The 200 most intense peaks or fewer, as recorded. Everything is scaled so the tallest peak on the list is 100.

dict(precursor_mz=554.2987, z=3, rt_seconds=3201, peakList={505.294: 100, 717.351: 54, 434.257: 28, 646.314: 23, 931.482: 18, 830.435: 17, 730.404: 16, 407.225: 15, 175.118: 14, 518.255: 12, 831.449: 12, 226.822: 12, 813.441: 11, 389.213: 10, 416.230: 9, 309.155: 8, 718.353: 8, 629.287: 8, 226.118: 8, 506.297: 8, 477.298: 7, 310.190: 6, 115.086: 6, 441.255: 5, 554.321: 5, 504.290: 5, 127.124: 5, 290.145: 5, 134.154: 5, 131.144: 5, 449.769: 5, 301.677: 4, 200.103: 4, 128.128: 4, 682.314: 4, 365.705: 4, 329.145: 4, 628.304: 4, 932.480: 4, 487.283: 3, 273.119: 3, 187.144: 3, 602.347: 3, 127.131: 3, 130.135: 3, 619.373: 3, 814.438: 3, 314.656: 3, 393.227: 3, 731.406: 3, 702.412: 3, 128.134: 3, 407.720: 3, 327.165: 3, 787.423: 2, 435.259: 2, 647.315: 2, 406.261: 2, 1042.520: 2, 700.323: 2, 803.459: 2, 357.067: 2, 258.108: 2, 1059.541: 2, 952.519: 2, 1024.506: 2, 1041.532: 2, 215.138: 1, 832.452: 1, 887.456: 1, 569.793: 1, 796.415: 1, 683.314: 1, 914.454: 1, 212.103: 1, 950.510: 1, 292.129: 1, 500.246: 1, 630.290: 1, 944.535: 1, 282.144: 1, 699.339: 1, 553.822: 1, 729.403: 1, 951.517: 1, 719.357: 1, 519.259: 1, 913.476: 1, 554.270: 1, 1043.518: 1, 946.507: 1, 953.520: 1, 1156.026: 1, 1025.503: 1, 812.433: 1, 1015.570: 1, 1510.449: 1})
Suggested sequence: (tmtpro)-EAPQTLAQEVDR
Estimated confidence: 0.99
PTMs: a TMTpro tag on the N-terminus
Calculated mass: 1659.8753 Da
Mass error: -0.6 ppm
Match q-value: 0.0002
Measured neutral mass: 1659.874 Da
What each peak is: 505.294 is b2, 717.351 is y6, 434.257 is b1, 646.314 is y5, 931.482 is y8, 830.435 is y7, 730.404 is b4, 175.118 is y1, 518.255 is y4, 831.449 is b5, 813.441 is b5-H2O, 389.213 is y3, 309.155 is internal PQT-H2O, 718.353 is y6 iso1, 629.287 is y5-NH3, 226.118 is internal PQ, 506.297 is b2 iso1, 477.298 is a2, 127.124 is tag reporter, 290.145 is y2, 134.154 is tag reporter, 131.144 is tag reporter, 200.103 is internal AQ, 128.128 is tag reporter, 329.145 is internal AQE, 628.304 is y5-H2O, 932.480 is y8 iso1, 487.283 is b2-H2O, 273.119 is y2-NH3, 187.144 is internal TL-CO, 602.347 is b3, 127.131 is tag reporter, 130.135 is tag reporter, 814.438 is b5-H2O iso1, 314.656 is y5-H2O++, 731.406 is b4 iso1, 702.412 is a4, 128.134 is tag reporter, 327.165 is internal PQT, 435.259 is b1 iso1, 647.315 is y5 iso1, 406.261 is a1, 1042.520 is y9-NH3, 700.323 is y6-NH3, 803.459 is a5, 258.108 is internal QE, 1059.541 is y9, 1041.532 is y9-H2O, 215.138 is internal TL, 832.452 is b5 iso1, 569.793 is y10-H2O++, 914.454 is y8-NH3, 500.246 is y4-H2O, 630.290 is y5-NH3 iso1, 944.535 is b6, 699.339 is y6-H2O, 719.357 is y6 iso2, 519.259 is y4 iso1, 913.476 is y8-H2O, 1043.518 is y9-NH3 iso1, 1015.570 is b7

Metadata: Enzyme: trypsin. The instrument was Orbitrap Fusion Lumos.